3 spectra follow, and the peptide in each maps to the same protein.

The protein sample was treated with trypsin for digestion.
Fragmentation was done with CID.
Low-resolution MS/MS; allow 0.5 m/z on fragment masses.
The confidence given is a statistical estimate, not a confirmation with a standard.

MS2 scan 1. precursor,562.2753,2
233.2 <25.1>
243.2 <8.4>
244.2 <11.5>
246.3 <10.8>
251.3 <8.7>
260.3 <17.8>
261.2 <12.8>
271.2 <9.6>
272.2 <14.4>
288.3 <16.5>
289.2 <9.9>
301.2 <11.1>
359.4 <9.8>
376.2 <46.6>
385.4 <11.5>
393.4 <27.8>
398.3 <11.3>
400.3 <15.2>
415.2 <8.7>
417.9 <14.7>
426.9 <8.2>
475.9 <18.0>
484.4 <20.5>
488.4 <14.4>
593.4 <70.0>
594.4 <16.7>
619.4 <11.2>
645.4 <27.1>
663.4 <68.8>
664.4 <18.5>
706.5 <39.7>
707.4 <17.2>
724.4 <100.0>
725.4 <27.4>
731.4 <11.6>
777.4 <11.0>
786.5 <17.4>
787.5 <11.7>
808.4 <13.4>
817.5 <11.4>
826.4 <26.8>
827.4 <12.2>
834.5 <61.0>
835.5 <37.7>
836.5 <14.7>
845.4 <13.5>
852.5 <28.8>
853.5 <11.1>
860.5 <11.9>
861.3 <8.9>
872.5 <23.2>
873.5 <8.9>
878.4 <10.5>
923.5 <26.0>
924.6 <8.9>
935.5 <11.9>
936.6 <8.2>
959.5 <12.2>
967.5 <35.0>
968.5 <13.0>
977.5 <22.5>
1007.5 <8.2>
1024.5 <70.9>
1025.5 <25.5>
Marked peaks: 244.2 -> a3, 246.3 -> y2, 272.2 -> b3, 376.2 -> y3-17, 393.4 -> y3, 400.3 -> b4, 426.9 -> y7^2, 484.4 -> y8^2, 593.4 -> y5, 594.4 -> y5+i, 724.4 -> y6, 725.4 -> y6+i, 731.4 -> b7, 852.5 -> y7, 853.5 -> y7+i, 860.5 -> b8-18, 878.4 -> b8, 959.5 -> b9-18, 967.5 -> y8, 968.5 -> y8+i, 977.5 -> b9, 1007.5 -> y9-17, 1024.5 -> y9, 1025.5 -> y9+i
Top hit: VGDQMEAFVK, probability 99%

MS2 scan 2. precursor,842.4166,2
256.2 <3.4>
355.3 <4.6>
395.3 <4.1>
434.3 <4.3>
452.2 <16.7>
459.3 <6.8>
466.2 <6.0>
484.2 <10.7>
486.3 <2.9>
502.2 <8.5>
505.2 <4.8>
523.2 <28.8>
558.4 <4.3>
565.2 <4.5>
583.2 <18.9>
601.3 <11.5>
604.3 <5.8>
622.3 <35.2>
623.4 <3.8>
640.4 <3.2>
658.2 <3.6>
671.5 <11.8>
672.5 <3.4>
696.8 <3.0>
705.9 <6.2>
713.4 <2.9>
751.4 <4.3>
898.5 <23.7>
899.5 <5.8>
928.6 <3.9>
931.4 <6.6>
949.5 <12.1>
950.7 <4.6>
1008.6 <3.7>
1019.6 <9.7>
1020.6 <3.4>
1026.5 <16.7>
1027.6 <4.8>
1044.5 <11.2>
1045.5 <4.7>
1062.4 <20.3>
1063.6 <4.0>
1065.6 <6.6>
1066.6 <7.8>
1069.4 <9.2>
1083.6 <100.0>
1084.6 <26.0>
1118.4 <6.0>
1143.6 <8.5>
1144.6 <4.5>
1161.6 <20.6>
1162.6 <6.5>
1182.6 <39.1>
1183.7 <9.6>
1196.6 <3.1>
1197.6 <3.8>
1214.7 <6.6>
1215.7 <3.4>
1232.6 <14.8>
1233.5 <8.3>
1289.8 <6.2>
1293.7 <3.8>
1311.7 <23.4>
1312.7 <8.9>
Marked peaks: 256.2 -> b3-18, 355.3 -> b4-18, 395.3 -> y3, 452.2 -> y4, 484.2 -> b5-18, 502.2 -> b5, 505.2 -> y5-18, 523.2 -> y5, 583.2 -> b6-18, 601.3 -> b6, 604.3 -> y6-18, 622.3 -> y6, 623.4 -> y6+i, 640.4 -> b7-18, 658.2 -> b7, 705.9 -> y13^2, 898.5 -> y8, 899.5 -> y8+i, 931.4 -> b9-18, 949.5 -> b9, 1008.6 -> y9-18, 1026.5 -> y9, 1027.6 -> y9+i, 1044.5 -> b10-18, 1062.4 -> b10, 1063.6 -> b10+i, 1065.6 -> y10-18, 1066.6 -> y10-17, 1083.6 -> y10, 1084.6 -> y10+i, 1143.6 -> b11-18, 1161.6 -> b11, 1162.6 -> b11+i, 1182.6 -> y11, 1183.7 -> y11+i, 1214.7 -> b12-18, 1215.7 -> b12-18+i, 1232.6 -> b12, 1233.5 -> b12+i, 1289.8 -> b13, 1293.7 -> y12-18, 1311.7 -> y12, 1312.7 -> y12+i
Top hit: DGTVEVGQYIVAGTM(ox)K, probability 99%

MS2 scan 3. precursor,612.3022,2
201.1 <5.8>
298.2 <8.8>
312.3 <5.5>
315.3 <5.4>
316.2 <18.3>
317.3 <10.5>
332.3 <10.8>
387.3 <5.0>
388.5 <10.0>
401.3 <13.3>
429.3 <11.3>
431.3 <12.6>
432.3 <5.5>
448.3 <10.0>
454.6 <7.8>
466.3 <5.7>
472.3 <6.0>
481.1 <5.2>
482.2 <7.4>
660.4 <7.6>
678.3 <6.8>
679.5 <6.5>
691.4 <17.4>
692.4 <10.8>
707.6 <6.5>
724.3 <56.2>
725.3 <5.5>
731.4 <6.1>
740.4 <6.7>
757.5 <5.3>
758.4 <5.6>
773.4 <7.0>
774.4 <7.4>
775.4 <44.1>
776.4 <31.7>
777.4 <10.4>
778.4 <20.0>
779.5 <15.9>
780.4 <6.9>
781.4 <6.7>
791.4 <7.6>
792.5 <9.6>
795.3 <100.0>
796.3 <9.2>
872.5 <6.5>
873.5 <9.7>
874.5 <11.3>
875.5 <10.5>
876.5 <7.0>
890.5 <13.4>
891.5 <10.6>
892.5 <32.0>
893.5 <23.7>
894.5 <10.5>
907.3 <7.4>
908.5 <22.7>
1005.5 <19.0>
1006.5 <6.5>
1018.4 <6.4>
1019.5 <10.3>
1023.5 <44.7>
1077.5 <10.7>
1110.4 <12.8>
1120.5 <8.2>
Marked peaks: 201.1 -> b2, 298.2 -> b3-18, 316.2 -> b3, 401.3 -> a4, 429.3 -> b4, 431.3 -> y4-17, 448.3 -> y4, 472.3 -> a5, 482.2 -> b5-18, 724.3 -> y6, 725.3 -> y6+i, 758.4 -> b7-18, 795.3 -> y7, 796.3 -> y7+i, 890.5 -> y8-18, 907.3 -> b8, 908.5 -> y8, 1005.5 -> y9-18, 1023.5 -> y9, 1077.5 -> b10, 1110.4 -> y10
Top hit: LSDLAM(ox)EMGLK, probability 99%

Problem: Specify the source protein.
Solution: Translation initiation factor IF-2 (infB, Q6MMS6, Bdellovibrio bacteriovorus).

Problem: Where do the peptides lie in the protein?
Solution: LSDLAMEMGLK (397-407), DGTVEVGQYIVAGTMK (669-684), VGDQMEAFVK (954-963).

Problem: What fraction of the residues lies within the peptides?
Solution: 37 of 975 residues; coverage 4%.